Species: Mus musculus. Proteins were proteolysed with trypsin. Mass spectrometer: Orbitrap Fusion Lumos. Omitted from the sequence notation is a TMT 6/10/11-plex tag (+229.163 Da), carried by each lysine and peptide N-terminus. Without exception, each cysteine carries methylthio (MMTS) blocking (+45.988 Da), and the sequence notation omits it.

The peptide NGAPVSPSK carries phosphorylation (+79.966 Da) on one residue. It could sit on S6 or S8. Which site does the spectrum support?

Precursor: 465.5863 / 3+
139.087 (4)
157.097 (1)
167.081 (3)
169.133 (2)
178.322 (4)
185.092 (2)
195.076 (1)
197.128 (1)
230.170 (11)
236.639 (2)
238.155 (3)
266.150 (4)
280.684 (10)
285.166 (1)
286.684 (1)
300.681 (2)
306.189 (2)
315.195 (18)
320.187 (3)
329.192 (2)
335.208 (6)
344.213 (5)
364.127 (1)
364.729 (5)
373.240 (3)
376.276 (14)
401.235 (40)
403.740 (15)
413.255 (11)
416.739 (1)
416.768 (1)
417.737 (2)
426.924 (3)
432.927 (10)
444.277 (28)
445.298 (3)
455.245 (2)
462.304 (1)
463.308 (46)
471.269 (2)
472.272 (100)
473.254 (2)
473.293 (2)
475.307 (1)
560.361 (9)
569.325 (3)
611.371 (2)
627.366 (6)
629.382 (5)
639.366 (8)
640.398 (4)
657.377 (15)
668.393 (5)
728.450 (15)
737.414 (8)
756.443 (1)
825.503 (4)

The ions y3++ at 280.684, y2 at 463.308 and y3 at 560.361 fit S6 and not S8. The site is S6: NGAPVS[+79.9663]PSK.

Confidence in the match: high, 99%
Assigned peaks: 157.097 is int(PS-CO), 167.081 is int(PS-H2O), 169.133 is int(PV-CO), 185.092 is int(PS), 197.128 is int(PV), 230.170 is whole tag, 280.684 is y3++, 315.195 is y4-H3PO4++, 344.213 is b1, 364.127 is int(PVS[+79.9663]), 364.729 is y5-H3PO4++, 373.240 is a2, 376.276 is y1, 401.235 is b2, 413.255 is y6-H3PO4++, 432.927 is p-H3PO4+++, 444.277 is a3, 445.298 is y2-H2O, 455.245 is b3-NH3, 463.308 is y2, 472.272 is b3, 560.361 is y3, 569.325 is b4, 629.382 is y4-H3PO4, 640.398 is a5, 668.393 is b5, 728.450 is y5-H3PO4, 737.414 is b6-H3PO4, 825.503 is y6-H3PO4